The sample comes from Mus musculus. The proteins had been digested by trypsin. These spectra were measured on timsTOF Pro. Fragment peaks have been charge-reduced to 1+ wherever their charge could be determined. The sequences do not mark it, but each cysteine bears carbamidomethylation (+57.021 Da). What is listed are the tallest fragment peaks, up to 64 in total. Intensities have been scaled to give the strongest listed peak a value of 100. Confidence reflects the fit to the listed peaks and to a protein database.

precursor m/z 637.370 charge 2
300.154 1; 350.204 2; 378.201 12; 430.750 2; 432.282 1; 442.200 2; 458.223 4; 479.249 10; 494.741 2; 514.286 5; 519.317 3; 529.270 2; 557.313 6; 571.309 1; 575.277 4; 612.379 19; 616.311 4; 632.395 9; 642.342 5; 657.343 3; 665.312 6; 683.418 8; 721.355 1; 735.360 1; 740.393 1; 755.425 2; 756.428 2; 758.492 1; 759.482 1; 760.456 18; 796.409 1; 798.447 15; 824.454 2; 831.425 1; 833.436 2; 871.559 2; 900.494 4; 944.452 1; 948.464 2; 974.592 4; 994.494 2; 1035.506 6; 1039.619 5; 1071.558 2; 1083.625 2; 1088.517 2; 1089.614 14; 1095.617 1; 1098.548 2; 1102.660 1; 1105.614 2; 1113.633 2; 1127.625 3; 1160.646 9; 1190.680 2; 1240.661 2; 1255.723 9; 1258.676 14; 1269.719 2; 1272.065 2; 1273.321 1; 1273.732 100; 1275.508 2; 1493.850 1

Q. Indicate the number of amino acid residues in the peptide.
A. Peptide length = 11 residues.

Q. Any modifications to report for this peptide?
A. Yes. Present: hydroxyisobutyrylation on K4.

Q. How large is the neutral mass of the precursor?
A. With 1.00728 as the proton mass, (m/z − 1.00728) × 2 = 1272.725 Da.

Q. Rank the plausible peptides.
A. LADK[+86.0368]QLSSVVK (0.90)

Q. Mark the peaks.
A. {"b3": 300.154, "y4": 432.282, "DK[+86.0368]Q internal": 458.223, "b4": 514.286, "y5": 519.317, "DK[+86.0368]QL internal": 571.309, "y6": 632.395, "b5": 642.342, "b6": 755.425, "y7": 760.456, "b7-H2O": 824.454, "y8": 974.592, "y9": 1089.614, "b10": 1127.625, "y10": 1160.646, "prec": 1273.732}

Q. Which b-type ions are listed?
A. b3, b4, b5, b6 and b10.

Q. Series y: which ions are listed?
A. y4, y5, y6, y7, y8, y9 and y10.